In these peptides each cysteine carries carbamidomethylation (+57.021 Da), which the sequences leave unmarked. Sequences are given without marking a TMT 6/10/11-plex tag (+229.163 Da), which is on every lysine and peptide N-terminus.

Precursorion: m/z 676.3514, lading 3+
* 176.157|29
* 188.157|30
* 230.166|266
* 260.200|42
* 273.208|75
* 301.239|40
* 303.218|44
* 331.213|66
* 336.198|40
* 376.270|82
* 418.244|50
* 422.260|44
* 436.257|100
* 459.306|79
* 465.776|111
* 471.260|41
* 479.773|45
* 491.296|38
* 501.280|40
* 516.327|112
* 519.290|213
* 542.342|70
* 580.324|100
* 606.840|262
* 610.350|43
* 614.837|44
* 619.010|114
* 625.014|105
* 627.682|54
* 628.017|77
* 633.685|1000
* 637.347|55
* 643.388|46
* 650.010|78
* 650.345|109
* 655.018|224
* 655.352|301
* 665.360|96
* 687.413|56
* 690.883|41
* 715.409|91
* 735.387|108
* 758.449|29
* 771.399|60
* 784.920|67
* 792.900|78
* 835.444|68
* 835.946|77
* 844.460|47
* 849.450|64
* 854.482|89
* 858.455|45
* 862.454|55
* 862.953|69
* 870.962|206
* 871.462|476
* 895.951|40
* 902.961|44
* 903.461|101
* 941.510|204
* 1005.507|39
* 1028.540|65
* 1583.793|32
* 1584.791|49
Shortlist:
1. TSTPVRSPGGSTM[+15.9949]M[+15.9949]K	99%
Mods: oxidation on M13 and oxidation on M14; Elemental formula: C78[13C]8H149N21[15N]2O28S2; Share of listed intensity explained: 31%; Backbone bonds with an ion: 7 of 14; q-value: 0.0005; Taxon: Mus musculus; Observed mass: 2026.032 Da
Peak assignments:
* 176.157|29 ?
* 188.157|30 ?
* 230.166|266 intact tag
* 260.200|42 ?
* 273.208|75 ?
* 301.239|40 ?
* 303.218|44 a1
* 331.213|66 b1
* 336.198|40 ?
* 376.270|82 y1
* 418.244|50 b2
* 422.260|44 ?
* 436.257|100 b6++
* 459.306|79 y2-CH4SO
* 465.776|111 ?
* 471.260|41 b7-NH3++
* 479.773|45 b7++
* 491.296|38 a3
* 501.280|40 b3-H2O
* 516.327|112 ?
* 519.290|213 b3
* 542.342|70 ?
* 580.324|100 ?
* 606.840|262 ?
* 610.350|43 ?
* 614.837|44 ?
* 619.010|114 ?
* 625.014|105 ?
* 627.682|54 ?
* 628.017|77 ?
* 633.685|1000 ?
* 637.347|55 ?
* 643.388|46 ?
* 650.010|78 ?
* 650.345|109 ?
* 655.018|224 precursor-CH4SO+++
* 655.352|301 precursor-CH4SO+++ 13C
* 665.360|96 ?
* 687.413|56 a5
* 690.883|41 ?
* 715.409|91 b5
* 735.387|108 ?
* 758.449|29 ?
* 771.399|60 ?
* 784.920|67 ?
* 792.900|78 ?
* 835.444|68 ?
* 835.946|77 ?
* 844.460|47 ?
* 849.450|64 ?
* 854.482|89 b6-NH3
* 858.455|45 ?
* 862.454|55 ?
* 862.953|69 ?
* 870.962|206 ?
* 871.462|476 ?
* 895.951|40 ?
* 902.961|44 ?
* 903.461|101 ?
* 941.510|204 b7-NH3
* 1005.507|39 y8-CH4SO
* 1028.540|65 ?
* 1583.793|32 ?
* 1584.791|49 ?

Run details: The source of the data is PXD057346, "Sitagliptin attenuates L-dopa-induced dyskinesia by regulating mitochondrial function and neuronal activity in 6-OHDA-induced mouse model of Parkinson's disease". Species: Mus musculus. Sample conditions: run type: fraction series; material: striatum; mixed conditions: vehicle + L-dopa and sitagliptin + L-dopa; fraction: fraction 01. Cleaved with trypsin. Precursors were fragmented using HCD; instrument: Orbitrap Exploris 240.